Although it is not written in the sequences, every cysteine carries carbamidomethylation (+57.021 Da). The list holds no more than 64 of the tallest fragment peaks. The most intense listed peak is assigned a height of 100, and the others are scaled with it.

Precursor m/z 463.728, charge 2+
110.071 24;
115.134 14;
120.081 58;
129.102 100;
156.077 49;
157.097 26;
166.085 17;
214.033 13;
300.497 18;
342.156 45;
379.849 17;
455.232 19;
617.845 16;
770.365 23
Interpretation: GVEWLWH [98%]
Formula: C46H59N11O10; Intensity explained: 61%; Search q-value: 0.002; Species: Homo sapiens; Precursor neutral mass: 925.441 Da; Specificity: one end was not made by the enzyme
Marked peaks: immonium H = 110.071, a2 = 129.102, y1 = 156.077, b2 = 157.097, y2 = 342.156, y5 = 770.365

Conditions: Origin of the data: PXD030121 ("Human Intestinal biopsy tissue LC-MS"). Species sampled: Homo sapiens. Proteomic analysis of colon biopsy tissue from ulcerative colitis patients, comparing responders and non-responders to infliximab, and severe versus mild disease without infliximab history. The aim is to identify candidate drug targets and predictors of non-response to infliximab. Recorded for this sample: material: colon biopsy tissue; clinical group: severe ulcerative colitis; treatment: none (no infliximab history). Enzyme: trypsin. Spectra from Orbitrap Exploris 480, fragmentation method HCD.